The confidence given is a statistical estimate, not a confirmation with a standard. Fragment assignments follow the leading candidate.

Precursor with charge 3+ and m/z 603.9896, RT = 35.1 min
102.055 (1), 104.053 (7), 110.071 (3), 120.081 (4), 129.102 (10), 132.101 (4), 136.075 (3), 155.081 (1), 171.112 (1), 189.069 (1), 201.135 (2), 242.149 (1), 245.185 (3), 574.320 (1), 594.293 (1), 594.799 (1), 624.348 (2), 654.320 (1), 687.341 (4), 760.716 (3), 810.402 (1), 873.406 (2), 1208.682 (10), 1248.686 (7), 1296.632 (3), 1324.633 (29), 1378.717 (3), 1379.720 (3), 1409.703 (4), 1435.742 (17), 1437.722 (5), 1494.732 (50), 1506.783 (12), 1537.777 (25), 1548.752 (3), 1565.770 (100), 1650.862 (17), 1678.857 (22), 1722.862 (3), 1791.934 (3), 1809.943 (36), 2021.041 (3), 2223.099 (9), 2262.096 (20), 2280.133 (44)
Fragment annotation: 102.055 E immonium, 110.071 H immonium, 132.101 y1, 171.112 internal LG, 242.149 internal LGA, 245.185 y2, 594.293 b11 2+, 594.799 b11 2+ isotope, 687.341 b6, 873.406 b8, 1296.632 a12, 1324.633 b12, 1437.722 b13, 1494.732 b14, 1537.777 a15, 1548.752 b15-NH3, 1565.770 b15, 1650.862 a16, 1678.857 b16, 1809.943 parent
Plausible peptides:
1) VSQRTDGESRAHLGALL (0.99)
Modifications: none
Chemical formula: C75H128N26O26
Error: -1.3 ppm
Explained intensity: 64%
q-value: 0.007
Neutral mass: 1808.947 Da
Residues the ladder does not order: V1-D6, G7-E8, S9-A11

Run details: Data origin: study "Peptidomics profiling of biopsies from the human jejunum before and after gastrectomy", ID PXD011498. Sample from Homo sapiens. Recorded for this sample: material: jejunum biopsy tissue; extract: peptides, guanidine HCl homogenate, acetonitrile precipitation, HLB solid phase extraction, reduced and alkylated. Measurement was carried out with no protease digestion. The data come from Q Exactive.